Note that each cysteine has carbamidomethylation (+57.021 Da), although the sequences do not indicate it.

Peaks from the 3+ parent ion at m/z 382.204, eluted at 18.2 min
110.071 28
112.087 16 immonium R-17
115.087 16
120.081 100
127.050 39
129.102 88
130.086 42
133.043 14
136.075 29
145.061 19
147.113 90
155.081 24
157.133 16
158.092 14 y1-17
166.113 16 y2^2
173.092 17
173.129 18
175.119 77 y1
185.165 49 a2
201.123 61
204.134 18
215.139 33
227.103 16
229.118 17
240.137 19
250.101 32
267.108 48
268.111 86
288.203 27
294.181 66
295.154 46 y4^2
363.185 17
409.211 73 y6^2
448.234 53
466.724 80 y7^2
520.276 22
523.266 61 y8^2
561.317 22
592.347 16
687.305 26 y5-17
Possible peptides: {"VLDIDEERR": "99%"}
Modifications: none
Chemical formula: C47H81N15O18
Matched intensity: 30%
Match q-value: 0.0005
Measured neutral mass: 1143.590 Da
Order not fixed by the main ion series: I4-D5

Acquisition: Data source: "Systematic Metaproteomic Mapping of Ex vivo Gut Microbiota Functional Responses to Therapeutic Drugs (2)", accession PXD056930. Conditions of this sample: organism: human gut metagenome; material: feces (ex vivo cultured gut microbiota). Digestion: trypsin. Setup: Orbitrap Exploris 480, HCD.